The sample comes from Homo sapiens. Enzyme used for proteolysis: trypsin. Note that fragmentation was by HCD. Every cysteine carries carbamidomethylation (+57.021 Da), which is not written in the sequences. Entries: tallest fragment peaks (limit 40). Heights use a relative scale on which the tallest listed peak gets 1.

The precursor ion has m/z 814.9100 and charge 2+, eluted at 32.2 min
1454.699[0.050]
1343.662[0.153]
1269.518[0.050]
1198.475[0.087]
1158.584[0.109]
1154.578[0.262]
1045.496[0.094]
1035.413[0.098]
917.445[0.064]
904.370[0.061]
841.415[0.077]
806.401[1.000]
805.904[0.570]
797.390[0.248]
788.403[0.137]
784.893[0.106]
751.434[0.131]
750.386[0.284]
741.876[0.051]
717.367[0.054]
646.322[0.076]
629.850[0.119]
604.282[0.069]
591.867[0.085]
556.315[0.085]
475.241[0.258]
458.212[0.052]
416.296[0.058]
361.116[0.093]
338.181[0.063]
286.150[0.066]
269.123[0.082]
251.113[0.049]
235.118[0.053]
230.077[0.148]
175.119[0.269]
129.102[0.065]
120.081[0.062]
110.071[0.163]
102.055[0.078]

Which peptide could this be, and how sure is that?
ERGQLQEAIEHYR [0.99]

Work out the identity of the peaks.
  102.055 a(1)
  110.071 Imm-H
  175.119 y(1)
  269.123 b(2)-NH3
  286.150 b(2)
  338.181 y(2)
  458.212 y(3)-NH3
  475.241 y(3)
  604.282 y(4)
  646.322 b(11)^2+
  717.367 y(5)
  741.876 y(12)-NH3^2+
  750.386 y(12)^2+
  788.403 y(6)
  805.904 prec-H2O^2+
  806.401 prec-NH3^2+
  841.415 b(7)
  917.445 y(7)
  1045.496 y(8)
  1154.578 b(10)
  1158.584 y(9)
  1343.662 y(11)
  1454.699 b(12)

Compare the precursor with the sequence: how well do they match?
Since the calculated m/z is 814.9106, the error works out to -0.7 ppm.

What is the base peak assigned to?
What appears at m/z 806.401 is prec-NH3^2+, namely the whole peptide after loss of ammonia.

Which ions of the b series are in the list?
b2, b7, b10, b11 and b12.

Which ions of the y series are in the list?
y1, y2, y3, y4, y5, y6, y7, y8, y9, y11 and y12.